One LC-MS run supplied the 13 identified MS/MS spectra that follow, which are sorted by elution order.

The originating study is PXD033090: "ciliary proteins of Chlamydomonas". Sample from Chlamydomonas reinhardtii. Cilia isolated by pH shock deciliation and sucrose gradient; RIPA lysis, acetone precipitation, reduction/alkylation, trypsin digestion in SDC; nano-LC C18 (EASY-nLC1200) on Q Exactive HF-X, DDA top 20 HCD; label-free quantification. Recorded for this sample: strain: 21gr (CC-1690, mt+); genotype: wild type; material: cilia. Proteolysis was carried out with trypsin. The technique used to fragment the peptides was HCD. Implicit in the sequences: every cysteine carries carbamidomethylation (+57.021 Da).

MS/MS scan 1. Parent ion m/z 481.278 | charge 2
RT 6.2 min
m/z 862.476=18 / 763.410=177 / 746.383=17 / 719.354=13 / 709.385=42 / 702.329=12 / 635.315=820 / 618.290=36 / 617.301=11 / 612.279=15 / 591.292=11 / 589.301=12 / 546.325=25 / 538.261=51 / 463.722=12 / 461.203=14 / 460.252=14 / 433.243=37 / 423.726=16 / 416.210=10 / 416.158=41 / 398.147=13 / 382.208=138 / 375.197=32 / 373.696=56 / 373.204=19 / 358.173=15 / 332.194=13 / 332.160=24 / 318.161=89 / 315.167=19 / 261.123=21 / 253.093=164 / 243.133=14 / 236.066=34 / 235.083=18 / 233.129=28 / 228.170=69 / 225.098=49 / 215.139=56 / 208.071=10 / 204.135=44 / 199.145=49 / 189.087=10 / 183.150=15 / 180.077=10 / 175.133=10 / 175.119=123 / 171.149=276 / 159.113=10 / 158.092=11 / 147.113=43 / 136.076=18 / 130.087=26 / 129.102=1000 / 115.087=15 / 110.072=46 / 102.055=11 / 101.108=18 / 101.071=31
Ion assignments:
101.108 imm K
102.055 imm E
136.076 imm Y
158.092 y1-NH3
171.149 a2
175.119 y1
199.145 b2
204.135 b4-NH3^2
228.170 internal-VK
261.123 y4-NH3^2
318.161 y5^2
332.160 internal-PYA
358.173 y3-NH3
373.204 y6-H2O^2
373.696 y6-NH3^2
375.197 y3
382.208 y6^2
460.252 internal-KPYA
461.203 internal-PYAE
538.261 y4
617.301 y5-H2O
618.290 y5-NH3
635.315 y5
746.383 y6-NH3
763.410 y6
862.476 y7
Candidates:
1) VVKPYAER (0.99)
Looks chimeric with: DHYLTQGK (2+), giving y1 147.113, b2 253.093, y3 332.194, b3 416.158, y4 433.243, y5 546.325, y6 709.385

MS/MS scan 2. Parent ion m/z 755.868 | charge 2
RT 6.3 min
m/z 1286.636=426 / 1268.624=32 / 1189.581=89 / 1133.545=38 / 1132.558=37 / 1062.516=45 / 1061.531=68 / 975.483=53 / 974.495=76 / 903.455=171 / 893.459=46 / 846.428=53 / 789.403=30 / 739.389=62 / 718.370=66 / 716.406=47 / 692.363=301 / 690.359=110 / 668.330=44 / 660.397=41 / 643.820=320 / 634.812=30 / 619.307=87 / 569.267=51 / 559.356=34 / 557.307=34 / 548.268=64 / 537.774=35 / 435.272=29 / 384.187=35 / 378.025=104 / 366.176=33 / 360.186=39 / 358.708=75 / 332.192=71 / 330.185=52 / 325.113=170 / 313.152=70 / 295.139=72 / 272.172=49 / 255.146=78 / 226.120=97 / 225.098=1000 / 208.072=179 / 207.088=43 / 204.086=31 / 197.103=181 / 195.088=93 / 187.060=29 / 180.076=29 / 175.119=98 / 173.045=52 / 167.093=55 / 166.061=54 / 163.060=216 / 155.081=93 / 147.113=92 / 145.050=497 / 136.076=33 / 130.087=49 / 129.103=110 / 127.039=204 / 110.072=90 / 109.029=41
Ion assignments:
110.072 imm H
129.103 y1-H2O
130.087 y1-NH3
147.113 y1
155.081 internal-PG
197.103 a2
207.088 b2-H2O
225.098 b2
226.120 internal-PGA
313.152 internal-PGAS
332.192 y4
384.187 internal-PGASA
548.268 y6
619.307 y7
634.812 y16-H2O^2
643.820 y16^2
718.370 y8
789.403 y9
846.428 y10
903.455 y11
974.495 y12
1061.531 y13
1132.558 y14
1189.581 y15
1268.624 y16-H2O
1286.636 y16
Candidates:
1) SHPGASAGGAVASEGGAK (0.99)

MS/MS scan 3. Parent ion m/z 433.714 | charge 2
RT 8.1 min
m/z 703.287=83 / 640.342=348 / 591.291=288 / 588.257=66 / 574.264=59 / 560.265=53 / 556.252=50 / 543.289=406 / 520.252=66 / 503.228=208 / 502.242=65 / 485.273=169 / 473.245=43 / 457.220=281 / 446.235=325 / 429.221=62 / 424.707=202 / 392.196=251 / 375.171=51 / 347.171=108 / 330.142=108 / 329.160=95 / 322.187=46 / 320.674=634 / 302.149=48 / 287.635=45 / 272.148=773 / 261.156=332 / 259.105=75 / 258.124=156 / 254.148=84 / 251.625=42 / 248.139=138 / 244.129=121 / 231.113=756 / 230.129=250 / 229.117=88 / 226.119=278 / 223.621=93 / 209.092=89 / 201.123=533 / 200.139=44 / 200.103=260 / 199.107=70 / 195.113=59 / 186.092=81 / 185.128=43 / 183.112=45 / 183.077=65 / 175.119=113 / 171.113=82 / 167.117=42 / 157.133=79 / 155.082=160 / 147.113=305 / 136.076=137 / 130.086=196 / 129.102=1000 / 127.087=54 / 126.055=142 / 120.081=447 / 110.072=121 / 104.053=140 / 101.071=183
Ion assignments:
101.071 a1
104.053 imm M
120.081 imm F
129.102 y1-H2O
130.086 y1-NH3
147.113 y1
244.129 y2-NH3
248.139 a2
258.124 b2-H2O
259.105 b2-NH3
261.156 y2
287.635 y5-NH3^2
329.160 b3-H2O
330.142 b3-NH3
347.171 b3
375.171 y3-NH3
392.196 y3
424.707 prec-H2O^2
457.220 b4-H2O
502.242 y4-H2O
503.228 y4-NH3
520.252 y4
574.264 y5-NH3
588.257 b5-H2O
591.291 y5
703.287 b6-NH3
Candidates:
1) QFAQMNK (0.99)

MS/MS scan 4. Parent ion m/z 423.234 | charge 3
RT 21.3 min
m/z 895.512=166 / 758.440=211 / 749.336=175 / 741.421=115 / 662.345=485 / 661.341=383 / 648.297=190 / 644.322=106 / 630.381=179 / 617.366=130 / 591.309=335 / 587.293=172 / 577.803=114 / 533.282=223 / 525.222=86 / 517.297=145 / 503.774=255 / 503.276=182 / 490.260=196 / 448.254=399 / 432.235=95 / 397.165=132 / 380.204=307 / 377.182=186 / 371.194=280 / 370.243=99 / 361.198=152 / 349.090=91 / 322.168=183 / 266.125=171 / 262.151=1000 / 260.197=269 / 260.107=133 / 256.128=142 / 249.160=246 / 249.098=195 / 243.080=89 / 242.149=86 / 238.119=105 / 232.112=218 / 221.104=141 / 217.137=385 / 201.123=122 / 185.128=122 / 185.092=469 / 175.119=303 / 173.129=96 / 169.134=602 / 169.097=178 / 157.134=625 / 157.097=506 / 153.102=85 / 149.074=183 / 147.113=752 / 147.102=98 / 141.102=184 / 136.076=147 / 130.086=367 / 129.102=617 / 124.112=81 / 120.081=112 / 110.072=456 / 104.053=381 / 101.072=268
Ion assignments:
101.072 imm Q
104.053 imm M
110.072 imm H
129.102 y1-H2O
130.086 y1-NH3
147.113 y1
217.137 a2
260.197 y2
370.243 y3-H2O
371.194 internal-QIE
397.165 internal-MQH
448.254 y7^2
503.276 y8-H2O^2
503.774 y8-NH3^2
517.297 y4
525.222 internal-MQHQ
577.803 y9^2
630.381 y5
741.421 y6-NH3
758.440 y6
Candidates:
1) IMQHQIEQLK (0.99)

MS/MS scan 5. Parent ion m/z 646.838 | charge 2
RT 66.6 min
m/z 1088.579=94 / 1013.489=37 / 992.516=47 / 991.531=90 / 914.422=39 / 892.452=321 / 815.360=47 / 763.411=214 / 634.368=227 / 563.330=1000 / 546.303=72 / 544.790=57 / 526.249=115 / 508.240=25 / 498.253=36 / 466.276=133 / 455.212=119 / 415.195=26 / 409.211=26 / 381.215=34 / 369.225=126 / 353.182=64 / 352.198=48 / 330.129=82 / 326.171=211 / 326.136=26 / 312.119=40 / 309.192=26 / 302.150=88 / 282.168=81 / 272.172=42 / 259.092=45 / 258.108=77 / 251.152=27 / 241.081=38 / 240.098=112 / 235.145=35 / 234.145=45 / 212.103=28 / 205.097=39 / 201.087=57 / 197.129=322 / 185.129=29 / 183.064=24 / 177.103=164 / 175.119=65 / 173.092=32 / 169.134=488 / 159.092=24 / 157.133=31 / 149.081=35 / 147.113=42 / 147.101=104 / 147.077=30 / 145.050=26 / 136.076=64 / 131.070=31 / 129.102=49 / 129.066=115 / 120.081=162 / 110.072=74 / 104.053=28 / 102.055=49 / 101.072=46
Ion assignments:
102.055 imm E
120.081 imm F
169.134 internal-PV-CO
173.092 internal-EA-CO
175.119 y1
177.103 a2
197.129 internal-PV
201.087 internal-EA
205.097 b2
241.081 internal-EE-H2O
259.092 internal-EE
272.172 y2
302.150 b3
312.119 internal-EEA-H2O
326.171 internal-PVE
330.129 internal-EEA
352.198 y3-NH3
369.225 y3
455.212 internal-PVEE
466.276 y4
526.249 internal-PVEEA
544.790 y10^2
546.303 y5-NH3
563.330 y5
634.368 y6
763.411 y7
892.452 y8
1088.579 y10
Candidates:
1) GFPVEEAPPPPR (0.99)

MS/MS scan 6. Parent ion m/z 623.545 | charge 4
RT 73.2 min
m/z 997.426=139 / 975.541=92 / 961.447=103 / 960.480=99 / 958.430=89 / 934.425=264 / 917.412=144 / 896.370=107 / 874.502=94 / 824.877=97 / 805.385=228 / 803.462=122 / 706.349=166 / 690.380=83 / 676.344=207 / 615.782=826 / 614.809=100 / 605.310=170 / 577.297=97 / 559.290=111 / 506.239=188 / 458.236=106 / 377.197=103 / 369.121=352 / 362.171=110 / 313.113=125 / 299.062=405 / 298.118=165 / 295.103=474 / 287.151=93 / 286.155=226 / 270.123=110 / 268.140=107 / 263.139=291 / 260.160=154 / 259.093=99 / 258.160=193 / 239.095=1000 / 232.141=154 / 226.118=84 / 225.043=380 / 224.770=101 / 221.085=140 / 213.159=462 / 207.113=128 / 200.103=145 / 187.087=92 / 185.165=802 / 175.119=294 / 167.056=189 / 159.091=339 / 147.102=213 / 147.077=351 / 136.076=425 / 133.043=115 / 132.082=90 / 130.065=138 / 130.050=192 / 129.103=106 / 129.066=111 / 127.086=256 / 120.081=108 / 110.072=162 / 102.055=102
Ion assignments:
102.055 imm E
110.072 imm H
120.081 imm F
133.043 imm C(cam)
159.091 imm W
175.119 y1
185.165 a2
213.159 b2
232.141 y2
458.236 y4
559.290 y5
706.349 y6
917.412 y16^2
958.430 y8
997.426 y17^2
Candidates:
1) LVVWCGETNTHHVHDFTPEGR (0.90)

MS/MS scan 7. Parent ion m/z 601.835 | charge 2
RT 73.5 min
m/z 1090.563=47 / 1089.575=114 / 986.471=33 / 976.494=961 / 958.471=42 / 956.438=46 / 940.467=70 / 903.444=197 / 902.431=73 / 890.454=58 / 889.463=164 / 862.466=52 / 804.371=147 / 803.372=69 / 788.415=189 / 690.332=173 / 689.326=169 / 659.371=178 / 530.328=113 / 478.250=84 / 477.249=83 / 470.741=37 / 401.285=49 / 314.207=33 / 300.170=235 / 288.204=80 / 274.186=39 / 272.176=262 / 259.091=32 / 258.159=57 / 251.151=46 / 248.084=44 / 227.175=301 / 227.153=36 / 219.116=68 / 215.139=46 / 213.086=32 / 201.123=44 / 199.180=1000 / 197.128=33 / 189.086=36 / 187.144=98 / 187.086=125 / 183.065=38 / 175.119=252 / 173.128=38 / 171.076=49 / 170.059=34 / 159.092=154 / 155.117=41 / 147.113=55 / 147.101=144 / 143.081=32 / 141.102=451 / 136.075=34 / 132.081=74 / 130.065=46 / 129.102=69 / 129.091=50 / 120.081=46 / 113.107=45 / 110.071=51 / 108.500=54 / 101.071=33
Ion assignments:
171.076 internal-ST-H2O
173.128 internal-LS-CO
175.119 y1
189.086 internal-ST
199.180 a2
201.123 internal-LS
227.175 b2
259.091 internal-EE
288.204 y2
314.207 b3
401.285 y3
530.328 y4
659.371 y5
788.415 y6
889.463 y7
976.494 y8
1089.575 y9
Candidates:
1) LLSTEEEIIR (0.99)

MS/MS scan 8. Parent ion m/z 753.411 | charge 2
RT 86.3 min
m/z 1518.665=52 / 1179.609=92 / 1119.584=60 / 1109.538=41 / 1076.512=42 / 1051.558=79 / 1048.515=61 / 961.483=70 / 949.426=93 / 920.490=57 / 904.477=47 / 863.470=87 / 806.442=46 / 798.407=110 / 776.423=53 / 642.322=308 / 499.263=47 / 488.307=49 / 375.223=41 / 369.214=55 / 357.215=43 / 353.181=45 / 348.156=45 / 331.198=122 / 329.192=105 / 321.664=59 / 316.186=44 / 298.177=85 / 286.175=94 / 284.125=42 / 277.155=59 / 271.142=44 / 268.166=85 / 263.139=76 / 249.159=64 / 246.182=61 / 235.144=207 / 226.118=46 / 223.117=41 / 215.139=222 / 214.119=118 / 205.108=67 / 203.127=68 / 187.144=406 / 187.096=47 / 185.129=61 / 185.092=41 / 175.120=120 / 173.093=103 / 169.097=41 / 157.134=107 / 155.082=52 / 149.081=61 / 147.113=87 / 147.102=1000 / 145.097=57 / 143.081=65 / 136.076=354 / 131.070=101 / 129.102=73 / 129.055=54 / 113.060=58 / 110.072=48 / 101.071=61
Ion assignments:
101.071 imm Q
143.081 b2
175.120 y1
214.119 b3
776.423 y7
904.477 y8
1051.558 y9
1179.609 y11
Candidates:
1) AAAIGAFQTTQLSAR (0.90)

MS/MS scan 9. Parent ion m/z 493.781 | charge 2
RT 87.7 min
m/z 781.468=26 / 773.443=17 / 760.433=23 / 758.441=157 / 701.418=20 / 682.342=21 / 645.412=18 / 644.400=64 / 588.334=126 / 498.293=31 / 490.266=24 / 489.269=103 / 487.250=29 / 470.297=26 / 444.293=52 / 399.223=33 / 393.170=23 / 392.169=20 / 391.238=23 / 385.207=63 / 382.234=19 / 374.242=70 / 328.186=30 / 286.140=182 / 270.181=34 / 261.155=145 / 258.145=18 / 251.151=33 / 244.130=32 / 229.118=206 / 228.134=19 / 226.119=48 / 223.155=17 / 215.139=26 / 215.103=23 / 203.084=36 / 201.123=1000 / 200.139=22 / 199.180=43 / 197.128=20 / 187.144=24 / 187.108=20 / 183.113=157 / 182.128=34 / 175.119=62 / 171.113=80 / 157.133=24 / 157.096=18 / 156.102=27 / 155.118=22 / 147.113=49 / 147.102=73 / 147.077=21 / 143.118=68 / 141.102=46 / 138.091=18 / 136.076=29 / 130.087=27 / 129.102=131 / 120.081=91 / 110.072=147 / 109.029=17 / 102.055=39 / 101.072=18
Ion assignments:
129.102 y1-H2O
130.087 y1-NH3
143.118 internal-LG-CO
147.113 y1
171.113 internal-LG
187.108 internal-VD-CO
200.139 internal-LN-CO
201.123 a2
215.103 internal-VD
228.134 internal-LN
229.118 b2
244.130 y2-NH3
258.145 a3
261.155 y2
270.181 internal-GLV
286.140 b3
328.186 internal-LVD
374.242 y3
385.207 internal-GLVD
399.223 b4
470.297 a5
489.269 y4
498.293 b5
588.334 y5
701.418 y6
758.441 y7
Candidates:
1) DLGLVDLNK (0.99)

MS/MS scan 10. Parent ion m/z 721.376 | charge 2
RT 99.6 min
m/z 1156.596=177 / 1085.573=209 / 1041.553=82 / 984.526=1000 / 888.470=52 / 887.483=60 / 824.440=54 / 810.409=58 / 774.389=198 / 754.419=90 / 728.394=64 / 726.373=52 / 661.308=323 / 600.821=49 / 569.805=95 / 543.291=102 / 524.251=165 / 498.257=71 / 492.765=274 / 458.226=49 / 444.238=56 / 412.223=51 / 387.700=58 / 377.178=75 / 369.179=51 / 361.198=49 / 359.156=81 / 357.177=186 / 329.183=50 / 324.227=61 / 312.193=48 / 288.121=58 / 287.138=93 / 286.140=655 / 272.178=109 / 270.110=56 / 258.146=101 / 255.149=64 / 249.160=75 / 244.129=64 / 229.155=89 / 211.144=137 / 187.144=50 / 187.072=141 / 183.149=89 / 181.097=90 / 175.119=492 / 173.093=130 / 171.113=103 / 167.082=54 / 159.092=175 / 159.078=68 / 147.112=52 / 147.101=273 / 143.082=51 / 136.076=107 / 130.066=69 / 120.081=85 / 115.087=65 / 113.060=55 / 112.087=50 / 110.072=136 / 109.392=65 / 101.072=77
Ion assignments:
110.072 imm H
112.087 imm R-NH3
120.081 imm F
159.078 a2
171.113 internal-VA
173.093 internal-AT
175.119 y1
183.149 internal-PL-CO
187.072 b2
211.144 internal-PL
258.146 a3
286.140 b3
312.193 internal-TPL
324.227 internal-PLL
329.183 a4
357.177 b4
377.178 y3
387.700 y6^2
444.238 y7^2
458.226 b5
492.765 y8^2
524.251 y4
543.291 y9^2
569.805 y10-H2O^2
661.308 y5
774.389 y6
887.483 y7
984.526 y8
1085.573 y9
Candidates:
1) ADVATPLLHFSDR (0.99)

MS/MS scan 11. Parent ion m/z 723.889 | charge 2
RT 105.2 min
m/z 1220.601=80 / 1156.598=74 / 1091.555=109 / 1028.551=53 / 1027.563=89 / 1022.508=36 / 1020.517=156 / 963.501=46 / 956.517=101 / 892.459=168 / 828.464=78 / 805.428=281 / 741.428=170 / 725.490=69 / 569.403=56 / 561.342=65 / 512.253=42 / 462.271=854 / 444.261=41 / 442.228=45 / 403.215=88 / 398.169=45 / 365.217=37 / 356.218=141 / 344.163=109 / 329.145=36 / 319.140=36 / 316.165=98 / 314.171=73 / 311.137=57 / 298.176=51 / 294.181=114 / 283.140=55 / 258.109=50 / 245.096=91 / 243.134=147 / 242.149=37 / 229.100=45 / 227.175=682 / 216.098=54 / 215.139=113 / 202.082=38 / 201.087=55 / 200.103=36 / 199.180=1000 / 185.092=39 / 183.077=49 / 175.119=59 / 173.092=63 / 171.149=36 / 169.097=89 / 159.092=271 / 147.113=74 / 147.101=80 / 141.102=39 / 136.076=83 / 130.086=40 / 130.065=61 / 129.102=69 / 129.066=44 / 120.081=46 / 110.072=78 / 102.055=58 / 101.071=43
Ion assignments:
101.071 internal-AG-CO
102.055 imm E
120.081 imm F
129.066 internal-AG
129.102 y1-H2O
130.086 y1-NH3
141.102 internal-PA-CO
147.113 y1
169.097 internal-PA
173.092 internal-EA-CO
183.077 internal-EA-H2O
185.092 internal-SP
199.180 a2
200.103 internal-AGA
201.087 internal-EA
215.139 internal-LE-CO
216.098 internal-GAS
227.175 b2
243.134 internal-LE
245.096 internal-PM[Oxidation]
258.109 internal-EAG
294.181 y2
314.171 internal-LEA
316.165 internal-PAF
329.145 internal-EAGA
344.163 internal-PM[Oxidation]V
356.218 b3
365.217 y3
403.215 y7^2
444.261 y4-H2O
462.271 y4
512.253 internal-PM[Oxidation]VPA
561.342 y5
741.428 y7-CH4SO
805.428 y7
828.464 y8-CH4SO
892.459 y8
956.517 y10-CH4SO
963.501 y9
1020.517 y10
1027.563 y11-CH4SO
1091.555 y11
1156.598 y12-CH4SO
1220.601 y12
Candidates:
1) LLEAGASPM[Oxidation]VPAFK (0.99)

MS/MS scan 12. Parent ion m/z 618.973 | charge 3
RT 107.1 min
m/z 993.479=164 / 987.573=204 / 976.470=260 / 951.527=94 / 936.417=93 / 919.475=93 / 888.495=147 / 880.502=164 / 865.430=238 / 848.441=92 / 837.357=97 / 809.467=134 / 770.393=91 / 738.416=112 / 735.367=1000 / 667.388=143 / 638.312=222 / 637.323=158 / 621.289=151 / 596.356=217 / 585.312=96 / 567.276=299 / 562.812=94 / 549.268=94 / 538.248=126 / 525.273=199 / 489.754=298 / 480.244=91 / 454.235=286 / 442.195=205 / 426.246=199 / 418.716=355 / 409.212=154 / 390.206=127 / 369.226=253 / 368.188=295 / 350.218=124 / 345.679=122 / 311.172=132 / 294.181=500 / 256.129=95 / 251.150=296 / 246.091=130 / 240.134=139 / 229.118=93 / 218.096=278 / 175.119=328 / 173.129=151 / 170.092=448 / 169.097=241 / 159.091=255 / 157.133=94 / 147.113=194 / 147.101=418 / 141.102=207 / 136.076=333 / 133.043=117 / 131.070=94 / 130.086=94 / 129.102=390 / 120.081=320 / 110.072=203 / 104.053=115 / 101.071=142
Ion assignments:
101.071 imm Q
120.081 imm F
129.102 y1-H2O
130.086 y1-NH3
133.043 imm C(cam)
136.076 imm Y
147.113 y1
240.134 b3-H2O
256.129 internal-PAS
294.181 y2
368.188 y7^2
442.195 internal-PASGE
480.244 y4
549.268 b5
567.276 y5
621.289 y6-NH3
638.312 y6
735.367 y7
837.357 b8
848.441 y8
919.475 y9
936.417 b9
Candidates:
1) IGSYQACGVALPASGEFK (0.99)

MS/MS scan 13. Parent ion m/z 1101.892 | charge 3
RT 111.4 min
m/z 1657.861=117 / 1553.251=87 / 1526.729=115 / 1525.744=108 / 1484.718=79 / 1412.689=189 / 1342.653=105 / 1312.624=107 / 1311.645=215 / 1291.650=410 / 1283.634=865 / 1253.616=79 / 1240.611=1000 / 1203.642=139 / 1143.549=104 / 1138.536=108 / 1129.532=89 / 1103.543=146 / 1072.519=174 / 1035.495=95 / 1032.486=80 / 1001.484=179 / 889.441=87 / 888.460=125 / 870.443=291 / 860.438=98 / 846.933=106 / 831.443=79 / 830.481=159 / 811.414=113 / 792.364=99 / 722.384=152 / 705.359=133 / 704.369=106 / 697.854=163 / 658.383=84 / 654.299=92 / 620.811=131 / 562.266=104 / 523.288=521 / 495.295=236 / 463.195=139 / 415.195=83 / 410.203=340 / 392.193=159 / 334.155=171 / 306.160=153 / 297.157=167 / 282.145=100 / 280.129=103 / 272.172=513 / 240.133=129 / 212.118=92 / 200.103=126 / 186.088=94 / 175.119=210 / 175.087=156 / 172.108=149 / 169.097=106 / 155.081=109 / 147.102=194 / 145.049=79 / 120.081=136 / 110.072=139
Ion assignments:
110.072 imm H
169.097 internal-AP
172.108 a2
175.119 y1
186.088 internal-NA
200.103 b2
240.133 internal-APA
272.172 y2
280.129 b3-NH3
282.145 internal-PPS
297.157 b3
306.160 y6-NH3^2
410.203 internal-PPSQ
523.288 internal-PPSQL
620.811 y14^2
704.369 b7-H2O
705.359 b7-NH3
722.384 b7
846.933 y19-H2O^2
870.443 y10
1001.484 y11
1072.519 y12
1129.532 y24-NH3^2
1143.549 y13
1240.611 y14
1291.650 y27^2
1311.645 y15
1412.689 y16
Candidates:
1) QAPPSQLPPLPSHQDLNATAPAAMGGAGGLGEPR (0.90)